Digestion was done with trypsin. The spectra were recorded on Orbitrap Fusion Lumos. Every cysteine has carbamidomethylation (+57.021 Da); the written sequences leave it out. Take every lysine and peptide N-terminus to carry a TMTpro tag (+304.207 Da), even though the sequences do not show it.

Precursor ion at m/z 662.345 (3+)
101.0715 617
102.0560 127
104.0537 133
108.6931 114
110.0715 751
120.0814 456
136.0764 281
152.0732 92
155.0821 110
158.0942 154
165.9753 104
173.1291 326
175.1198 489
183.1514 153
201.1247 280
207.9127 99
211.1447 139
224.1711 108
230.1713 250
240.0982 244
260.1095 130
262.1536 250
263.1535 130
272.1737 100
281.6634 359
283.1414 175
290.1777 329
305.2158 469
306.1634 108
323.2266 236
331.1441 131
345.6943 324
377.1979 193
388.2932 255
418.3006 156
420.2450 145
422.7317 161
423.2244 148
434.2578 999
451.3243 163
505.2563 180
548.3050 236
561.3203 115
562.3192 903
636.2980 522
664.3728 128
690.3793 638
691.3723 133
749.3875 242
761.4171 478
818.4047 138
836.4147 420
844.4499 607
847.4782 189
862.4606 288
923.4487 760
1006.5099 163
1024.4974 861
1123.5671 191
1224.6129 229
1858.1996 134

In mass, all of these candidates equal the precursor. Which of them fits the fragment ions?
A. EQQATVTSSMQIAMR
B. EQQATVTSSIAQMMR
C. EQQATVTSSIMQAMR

C. The matched b and y ions number 14 for A, 14 for B and 16 for C.

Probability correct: 99%
Matched peaks:
- 175.12: y1
- 306.16: y2
- 377.20: y3
- 505.26: y4
- 636.30: y5
- 749.39: y6
- 836.41: y7
- 923.45: y8
- 1024.50: y9
- 1123.57: y10
- 1224.61: y11
- 434.26: b1
- 562.32: b2
- 690.38: b3
- 761.42: b4
- 862.46: b5
- 158.09: y1-NH3
- 818.40: y7-H2O
- 844.45: b5-H2O
- 173.13: internal-TV-CO
- 201.12: internal-TV
- 260.11: internal-MQ
- 331.14: internal-MQA
- 101.07: imm. Q
- 102.06: imm. E
- 104.05: imm. M
- 305.22: whole tag